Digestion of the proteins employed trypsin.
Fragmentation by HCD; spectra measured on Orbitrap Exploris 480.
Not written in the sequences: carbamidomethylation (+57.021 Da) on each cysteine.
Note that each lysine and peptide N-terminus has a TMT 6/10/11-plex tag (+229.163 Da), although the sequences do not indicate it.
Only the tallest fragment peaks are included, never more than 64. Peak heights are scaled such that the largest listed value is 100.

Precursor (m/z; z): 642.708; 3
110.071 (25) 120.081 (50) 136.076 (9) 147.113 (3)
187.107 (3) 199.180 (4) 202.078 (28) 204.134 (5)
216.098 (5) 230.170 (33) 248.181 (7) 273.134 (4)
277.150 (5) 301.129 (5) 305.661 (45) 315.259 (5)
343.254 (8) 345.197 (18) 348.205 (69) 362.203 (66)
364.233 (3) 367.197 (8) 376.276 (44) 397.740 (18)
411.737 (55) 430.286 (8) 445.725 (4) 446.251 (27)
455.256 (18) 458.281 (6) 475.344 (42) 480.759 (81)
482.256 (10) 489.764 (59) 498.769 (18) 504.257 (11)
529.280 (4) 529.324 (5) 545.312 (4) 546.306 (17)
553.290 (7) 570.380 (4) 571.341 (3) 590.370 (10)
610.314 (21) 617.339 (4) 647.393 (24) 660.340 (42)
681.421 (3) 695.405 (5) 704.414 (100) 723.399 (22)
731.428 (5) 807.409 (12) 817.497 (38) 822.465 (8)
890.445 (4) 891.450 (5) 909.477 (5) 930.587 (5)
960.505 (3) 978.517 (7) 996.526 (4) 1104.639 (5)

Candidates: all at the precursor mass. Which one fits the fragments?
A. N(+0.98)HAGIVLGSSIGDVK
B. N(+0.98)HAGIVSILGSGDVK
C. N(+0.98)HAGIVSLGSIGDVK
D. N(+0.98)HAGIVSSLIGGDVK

Candidate D: N(+0.98)HAGIVSSLIGGDVK.

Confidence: 99%
What each peak is:
- y1, 376.276
- y2, 475.344
- y3, 590.370
- y4, 647.393
- y5, 704.414
- y6, 817.497
- y7, 930.587
- y9, 1104.639
- b1, 345.197
- b2, 482.256
- b3, 553.290
- b3²⁺, 277.150
- b4, 610.314
- b4²⁺, 305.661
- b5, 723.399
- b5²⁺, 362.203
- b6, 822.465
- b6²⁺, 411.737
- b7²⁺, 455.256
- b8, 996.526
- b8²⁺, 498.769
- b7-H2O²⁺, 446.251
- b8-H2O, 978.517
- b8-H2O²⁺, 489.764
- b9-H2O²⁺, 546.306
- a5, 695.405
- internal-VS, 187.107
- immonium H, 110.071
- cleaved tag, 230.170